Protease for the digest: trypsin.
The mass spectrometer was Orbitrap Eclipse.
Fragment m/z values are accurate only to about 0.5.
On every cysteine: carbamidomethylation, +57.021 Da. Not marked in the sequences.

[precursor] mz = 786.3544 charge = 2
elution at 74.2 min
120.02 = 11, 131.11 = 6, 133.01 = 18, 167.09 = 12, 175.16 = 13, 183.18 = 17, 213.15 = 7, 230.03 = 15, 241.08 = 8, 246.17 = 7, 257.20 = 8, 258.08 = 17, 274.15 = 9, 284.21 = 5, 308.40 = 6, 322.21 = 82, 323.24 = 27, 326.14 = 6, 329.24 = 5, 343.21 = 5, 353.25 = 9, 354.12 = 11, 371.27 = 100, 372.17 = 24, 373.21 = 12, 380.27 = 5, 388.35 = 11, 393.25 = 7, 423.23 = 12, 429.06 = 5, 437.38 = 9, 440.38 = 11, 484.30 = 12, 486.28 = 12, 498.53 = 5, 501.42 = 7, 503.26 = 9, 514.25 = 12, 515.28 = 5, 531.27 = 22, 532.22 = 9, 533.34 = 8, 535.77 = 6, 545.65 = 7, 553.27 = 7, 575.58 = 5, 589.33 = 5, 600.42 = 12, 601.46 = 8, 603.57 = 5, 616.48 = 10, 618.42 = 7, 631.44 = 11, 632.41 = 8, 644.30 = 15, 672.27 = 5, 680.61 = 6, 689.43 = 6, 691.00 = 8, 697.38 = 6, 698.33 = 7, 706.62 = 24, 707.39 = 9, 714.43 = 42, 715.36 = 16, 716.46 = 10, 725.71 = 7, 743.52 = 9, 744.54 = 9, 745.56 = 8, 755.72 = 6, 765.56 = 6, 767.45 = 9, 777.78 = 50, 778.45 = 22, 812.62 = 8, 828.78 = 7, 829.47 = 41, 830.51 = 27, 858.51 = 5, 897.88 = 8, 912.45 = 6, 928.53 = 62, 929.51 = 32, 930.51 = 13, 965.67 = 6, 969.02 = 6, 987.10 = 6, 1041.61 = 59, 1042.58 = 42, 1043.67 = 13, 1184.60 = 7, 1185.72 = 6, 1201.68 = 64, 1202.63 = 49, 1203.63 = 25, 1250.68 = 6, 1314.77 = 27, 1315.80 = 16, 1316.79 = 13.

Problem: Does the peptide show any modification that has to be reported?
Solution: None.

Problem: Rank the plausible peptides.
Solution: CPLCLVDNYDFR, 0.99

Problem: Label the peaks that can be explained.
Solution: a1+ = 133.01 | y1+ = 175.16 | b2+ = 258.08 | y2+ = 322.21 | a3+ = 343.21 | b3-H2O+ = 353.25 | b3+ = 371.27 | b3+ M+1 = 372.17 | y3+ = 437.38 | a4+ = 503.26 | b4+ = 531.27 | b4+ M+1 = 532.22 | y4+ = 600.42 | a5+ = 616.48 | b5+ = 644.30 | y11++ = 706.62 | y5+ = 714.43 | y5+ M+1 = 715.36 | b6+ = 743.52 | precursor-H2O++ = 777.78 | y6+ = 829.47 | y6+ M+1 = 830.51 | b7+ = 858.51 | y7+ = 928.53 | y7+ M+1 = 929.51 | y8+ = 1041.61 | y8+ M+1 = 1042.58 | y9-NH3+ = 1184.60 | y9-NH3+ M+1 = 1185.72 | y9+ = 1201.68 | y9+ M+1 = 1202.63 | b10+ = 1250.68 | y10+ = 1314.77 | y10+ M+1 = 1315.80

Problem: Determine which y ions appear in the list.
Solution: y1, y2, y3, y4, y5, y6, y7, y8, y9, y10 and y11.

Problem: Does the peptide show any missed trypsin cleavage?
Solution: None.

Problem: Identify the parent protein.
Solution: Microneme protein MIC17A (MIC17A, S8GIC9), residues 124 to 135.

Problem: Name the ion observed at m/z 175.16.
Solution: The peak at m/z 175.16 is the ion y1+, which here means the last residue (R), charge 1+.